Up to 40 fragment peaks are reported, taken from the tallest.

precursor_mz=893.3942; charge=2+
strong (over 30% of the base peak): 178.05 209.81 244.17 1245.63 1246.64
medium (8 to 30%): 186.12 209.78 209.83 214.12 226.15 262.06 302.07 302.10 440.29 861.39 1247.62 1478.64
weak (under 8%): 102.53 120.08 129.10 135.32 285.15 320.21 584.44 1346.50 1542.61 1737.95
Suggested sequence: GTFTM[Oxidation]TM[Oxidation]DHYEPVPK
Estimated probability: 0.60
Competing matches: something unlisted [0.40]
Peak identities:
imm. F: 120.08
y1-18: 129.10
y2-18: 226.15
y2: 244.17
y4: 440.29
precursor-64^2: 861.39
b11: 1346.50
b13: 1542.61

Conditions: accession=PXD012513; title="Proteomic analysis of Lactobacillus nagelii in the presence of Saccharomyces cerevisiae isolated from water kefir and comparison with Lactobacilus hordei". Conditions of this sample: organism: Liquorilactobacillus hordei; strain: TMW 1.1822; material: whole culture cells; treatment: none (single culture); time: 10 hour; medium: water kefir medium. Protease used: trypsin. Precursors were fragmented using HCD; instrument: Q Exactive HF.